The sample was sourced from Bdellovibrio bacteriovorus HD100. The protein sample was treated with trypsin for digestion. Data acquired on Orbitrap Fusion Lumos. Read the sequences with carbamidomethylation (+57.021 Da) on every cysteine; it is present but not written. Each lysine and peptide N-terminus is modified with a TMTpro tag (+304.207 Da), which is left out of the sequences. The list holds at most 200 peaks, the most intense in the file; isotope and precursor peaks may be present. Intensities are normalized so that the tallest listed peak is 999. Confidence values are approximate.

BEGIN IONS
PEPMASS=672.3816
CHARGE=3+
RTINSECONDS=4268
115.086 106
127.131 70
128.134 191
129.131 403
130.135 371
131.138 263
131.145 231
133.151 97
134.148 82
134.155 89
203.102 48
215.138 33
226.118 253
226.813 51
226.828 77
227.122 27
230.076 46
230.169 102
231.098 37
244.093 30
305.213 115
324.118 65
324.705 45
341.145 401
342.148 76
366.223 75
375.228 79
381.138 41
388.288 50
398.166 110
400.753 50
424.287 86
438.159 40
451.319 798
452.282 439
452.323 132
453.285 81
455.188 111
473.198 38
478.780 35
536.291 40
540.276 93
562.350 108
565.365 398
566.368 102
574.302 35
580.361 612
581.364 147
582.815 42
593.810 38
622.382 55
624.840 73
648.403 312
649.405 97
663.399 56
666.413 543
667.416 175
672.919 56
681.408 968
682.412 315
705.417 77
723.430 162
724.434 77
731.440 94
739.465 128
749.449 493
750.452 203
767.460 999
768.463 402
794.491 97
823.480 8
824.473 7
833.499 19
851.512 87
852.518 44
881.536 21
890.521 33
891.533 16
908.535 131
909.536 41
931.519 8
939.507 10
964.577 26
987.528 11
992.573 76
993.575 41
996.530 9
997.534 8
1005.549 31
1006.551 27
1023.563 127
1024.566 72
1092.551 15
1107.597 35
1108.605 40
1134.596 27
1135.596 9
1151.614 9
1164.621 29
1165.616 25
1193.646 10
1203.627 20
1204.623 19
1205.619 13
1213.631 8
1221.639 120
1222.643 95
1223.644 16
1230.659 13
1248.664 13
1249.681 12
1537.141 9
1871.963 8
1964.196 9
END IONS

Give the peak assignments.
127.131 reporter ion, 128.134 reporter ion, 129.131 reporter ion, 130.135 reporter ion, 131.138 reporter ion, 131.145 reporter ion, 133.151 reporter ion, 134.148 reporter ion, 134.155 reporter ion, 203.102 internal-TT, 215.138 internal-LT, 226.118 internal-PQ, 227.122 internal-PQ iso1, 230.076 internal-DGG, 231.098 internal-TE, 244.093 internal-QD, 305.213 intact tag, 341.145 internal-PQD, 342.148 internal-PQD iso1, 398.166 internal-PQDG, 424.287 a1, 451.319 y1, 452.282 b1, 452.323 y1 iso1, 453.285 b1 iso1, 455.188 internal-PQDGG, 562.350 y2-H2O, 565.365 b2, 566.368 b2 iso1, 580.361 y2, 581.364 y2 iso1, 624.840 y9^2, 648.403 b3-H2O, 649.405 b3-H2O iso1, 663.399 y3-H2O, 666.413 b3, 667.416 b3 iso1, 681.408 y3, 682.412 y3 iso1, 739.465 a4, 749.449 b4-H2O, 750.452 b4-H2O iso1, 767.460 b4, 768.463 b4 iso1, 794.491 y4, 833.499 y5-H2O, 851.512 y5, 852.518 y5 iso1, 890.521 y6-H2O, 891.533 y6-H2O iso1, 908.535 y6, 909.536 y6 iso1, 964.577 a6, 992.573 b6, 993.575 b6 iso1, 1005.549 y7-H2O, 1006.551 y7-H2O iso1, 1023.563 y7, 1024.566 y7 iso1, 1107.597 b7, 1108.605 b7 iso1, 1134.596 y8-NH3, 1135.596 y8-NH3 iso1, 1151.614 y8, 1164.621 b8, 1165.616 b8 iso1, 1193.646 a9, 1203.627 b9-H2O, 1204.623 b9-H2O iso1, 1205.619 b9-H2O iso2, 1221.639 b9, 1222.643 b9 iso1, 1223.644 b9 iso2, 1230.659 y9-H2O, 1248.664 y9

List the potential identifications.
  FLTTPQDGGLTEK, firm, 99%